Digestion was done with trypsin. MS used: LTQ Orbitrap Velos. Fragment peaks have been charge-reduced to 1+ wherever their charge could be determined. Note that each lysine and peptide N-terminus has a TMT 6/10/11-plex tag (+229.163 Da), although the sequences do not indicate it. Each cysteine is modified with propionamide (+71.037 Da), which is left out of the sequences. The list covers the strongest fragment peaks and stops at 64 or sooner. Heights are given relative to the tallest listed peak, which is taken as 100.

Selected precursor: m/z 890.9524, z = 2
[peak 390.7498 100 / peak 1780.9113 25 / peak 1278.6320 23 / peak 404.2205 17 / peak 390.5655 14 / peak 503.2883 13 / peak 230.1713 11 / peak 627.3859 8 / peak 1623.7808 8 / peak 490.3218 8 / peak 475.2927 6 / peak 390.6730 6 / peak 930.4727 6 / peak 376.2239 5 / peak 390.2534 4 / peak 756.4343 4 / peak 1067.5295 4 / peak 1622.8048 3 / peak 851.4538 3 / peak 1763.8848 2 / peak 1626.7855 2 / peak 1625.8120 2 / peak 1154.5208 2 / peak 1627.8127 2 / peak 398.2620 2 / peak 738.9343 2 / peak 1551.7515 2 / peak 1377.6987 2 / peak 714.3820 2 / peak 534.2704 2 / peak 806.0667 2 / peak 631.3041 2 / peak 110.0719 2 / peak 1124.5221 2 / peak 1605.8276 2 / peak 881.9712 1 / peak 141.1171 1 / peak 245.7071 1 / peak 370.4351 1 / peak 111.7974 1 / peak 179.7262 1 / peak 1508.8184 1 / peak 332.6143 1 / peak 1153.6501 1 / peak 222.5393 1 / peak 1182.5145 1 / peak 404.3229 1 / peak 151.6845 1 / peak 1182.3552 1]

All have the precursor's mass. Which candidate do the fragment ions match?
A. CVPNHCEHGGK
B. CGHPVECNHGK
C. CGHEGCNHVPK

CVPNHCEHGGK, candidate A. b and y ions matched: 13 for A, 2 for B and 2 for C.

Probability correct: 99%
Fragment assignments: 110.07 (imm H) | 230.17 (intact tag) | 376.22 (a1) | 404.22 (b1) | 475.29 (a2) | 490.32 (y3) | 503.29 (b2) | 534.27 (y7 2+) | 627.39 (y4) | 631.30 (y9-NH3 2+) | 714.38 (b4) | 756.43 (y5) | 851.45 (b5) | 930.47 (y6) | 1067.53 (y7) | 1154.52 (b7) | 1278.63 (y9) | 1377.70 (y10) | 1780.91 (p)